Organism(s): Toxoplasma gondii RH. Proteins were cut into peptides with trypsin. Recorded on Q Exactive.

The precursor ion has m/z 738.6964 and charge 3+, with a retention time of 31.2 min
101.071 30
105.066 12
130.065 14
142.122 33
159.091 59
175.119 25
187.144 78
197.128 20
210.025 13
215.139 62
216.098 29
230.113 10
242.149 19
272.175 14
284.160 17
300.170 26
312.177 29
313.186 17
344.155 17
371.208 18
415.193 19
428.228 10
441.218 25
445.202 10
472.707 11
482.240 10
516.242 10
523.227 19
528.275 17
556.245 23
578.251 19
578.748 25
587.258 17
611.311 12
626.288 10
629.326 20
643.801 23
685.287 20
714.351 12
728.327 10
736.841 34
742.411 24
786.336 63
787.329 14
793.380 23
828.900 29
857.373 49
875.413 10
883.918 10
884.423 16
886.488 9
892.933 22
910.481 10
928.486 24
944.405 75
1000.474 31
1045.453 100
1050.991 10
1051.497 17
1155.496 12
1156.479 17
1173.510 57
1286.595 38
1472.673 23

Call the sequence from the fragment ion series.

In neutral form, the 3+ precursor at m/z 738.6964 has a mass of 2213.067 Da.

y ions: C-terminus first, starting mass water plus a proton (19.018):
y1 175.119: +156.101 = R
y2 312.177: +137.058 = H
y3 441.218: +129.041 = E
y4 556.245: +115.027 = D
y5 685.287: +129.042 = E
y6 786.336: +101.049 = T
y7 857.373: +71.037 = A
y8 944.405: +87.032 = S
y9 1045.453: +101.048 = T
y10 1173.510: +128.057 = Q
y11 1286.595: +113.085 = L/I
y12 1472.673: +186.078 = W
Mass difference, last y ion to MH+: 741.40 = a gap, left open

b ions: N-terminus first, starting mass one proton (1.007):
b2 215.139: +214.132 = a gap that may be L/I + T (this step gives no order)
b ion 629.326: +414.187 = a gap, left open
b ion 742.411: +113.085 = L/I
b ion 928.486: +186.075 = W

From these steps alone: (214.132 Da)(414.187 Da)LWLQTSATEDEHR. L is written for L/I.

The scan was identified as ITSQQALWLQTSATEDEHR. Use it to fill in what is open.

214.132 Da is IT, whose residues add up to 214.132.
414.187 Da is SQQA, whose residues add up to 414.186.
Whole peptide: calculated 2213.071 Da, measured 2213.067.

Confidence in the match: 0.99
Interpreted peaks: Q immonium = 101.071, W immonium = 159.091, y1 = 175.119, a2 = 187.144, b2-H2O = 197.128, b2 = 215.139, internal-SQ = 216.098, internal-QT = 230.113, internal-LQ = 242.149, internal-LW-CO = 272.175, b3-H2O = 284.160, internal-LW = 300.170, y2 = 312.177, internal-QAL = 313.186, internal-SQQ = 344.155, internal-ALW = 371.208, internal-SQQA = 415.193, internal-WLQ = 428.228, y3 = 441.218, internal-TSQQ = 445.202, y8(2+) = 472.707, y9(2+) = 523.227, y4 = 556.245, y10-H2O(2+) = 578.251, y10-NH3(2+) = 578.748, y10(2+) = 587.258, b6-H2O = 611.311, b6 = 629.326, y11(2+) = 643.801, y5 = 685.287, y12-NH3(2+) = 728.327, y12(2+) = 736.841, b7 = 742.411, y6 = 786.336, y13(2+) = 793.380, y14(2+) = 828.900, y7 = 857.373, y15-H2O(2+) = 883.918, y15-NH3(2+) = 884.423, y15(2+) = 892.933, b8-H2O = 910.481, b8 = 928.486, y8 = 944.405, y17(2+) = 1000.474, y9 = 1045.453, y18(2+) = 1050.991, y18(2+) iso1 = 1051.497, y10-H2O = 1155.496, y10-NH3 = 1156.479, y10 = 1173.510, y11 = 1286.595, y12 = 1472.673